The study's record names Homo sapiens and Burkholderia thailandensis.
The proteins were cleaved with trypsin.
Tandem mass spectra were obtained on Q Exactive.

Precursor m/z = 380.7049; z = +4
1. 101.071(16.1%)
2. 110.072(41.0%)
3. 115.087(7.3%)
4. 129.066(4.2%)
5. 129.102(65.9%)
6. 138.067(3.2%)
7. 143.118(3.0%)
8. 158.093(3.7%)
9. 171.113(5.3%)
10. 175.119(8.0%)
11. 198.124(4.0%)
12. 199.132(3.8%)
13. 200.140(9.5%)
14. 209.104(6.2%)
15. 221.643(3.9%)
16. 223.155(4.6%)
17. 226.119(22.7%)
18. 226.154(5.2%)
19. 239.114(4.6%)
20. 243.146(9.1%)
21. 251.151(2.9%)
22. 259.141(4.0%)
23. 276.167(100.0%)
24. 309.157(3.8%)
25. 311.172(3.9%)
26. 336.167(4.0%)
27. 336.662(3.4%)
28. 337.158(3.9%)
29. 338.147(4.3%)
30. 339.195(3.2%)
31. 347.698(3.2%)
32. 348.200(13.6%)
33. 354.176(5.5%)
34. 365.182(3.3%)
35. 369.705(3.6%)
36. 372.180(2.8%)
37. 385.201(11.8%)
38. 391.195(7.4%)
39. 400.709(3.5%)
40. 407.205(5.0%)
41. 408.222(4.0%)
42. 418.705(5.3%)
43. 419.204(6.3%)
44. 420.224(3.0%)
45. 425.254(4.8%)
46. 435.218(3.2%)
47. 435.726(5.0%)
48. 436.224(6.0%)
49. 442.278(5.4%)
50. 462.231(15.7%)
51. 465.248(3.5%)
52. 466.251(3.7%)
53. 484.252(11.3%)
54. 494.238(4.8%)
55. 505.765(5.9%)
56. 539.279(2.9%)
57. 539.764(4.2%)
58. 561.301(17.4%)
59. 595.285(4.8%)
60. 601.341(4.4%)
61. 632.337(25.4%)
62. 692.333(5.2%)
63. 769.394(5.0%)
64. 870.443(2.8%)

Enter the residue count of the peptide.
The peptide is 14 residues long.

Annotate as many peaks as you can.
175.119  y1 +R
276.167  y2 +T
391.195  y3 +D
462.231  y4 +A
561.301  y5 +V
632.337  y6 +A
769.394  y7 +H
385.201  y7++
870.443  y8 +T
435.726  y8++
484.252  y9++ +P
200.140  b2 +AK
425.254  b4 +PQ
158.093  y1-NH3
259.141  y2-NH3
539.279  y10-H2O++
539.764  y10-NH3++
408.222  b4-NH3
436.224  b8-NH3++
143.118  int. AV-CO
171.113  int. AV
198.124  int. PQ-CO
209.104  int. HA
226.119  int. PQ
226.154  int. KP
239.114  int. TH
336.167  int. PTH
354.176  int. PQQ
407.205  int. PTHA
101.071  Q immonium
110.072  H immonium

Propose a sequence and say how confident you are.
1. AKPQQPTHAVADTR [confident]

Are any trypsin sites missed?
There are none.

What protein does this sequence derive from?
DUF4148 domain-containing protein (C7S16_6114, A0AAW9CWB7, Burkholderia thailandensis), residues 67 to 80.

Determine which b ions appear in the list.
b2 and b4.

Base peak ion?
The ion y2 gives the peak at m/z 276.167; it corresponds to the last 2 residues (TR), charge 1+.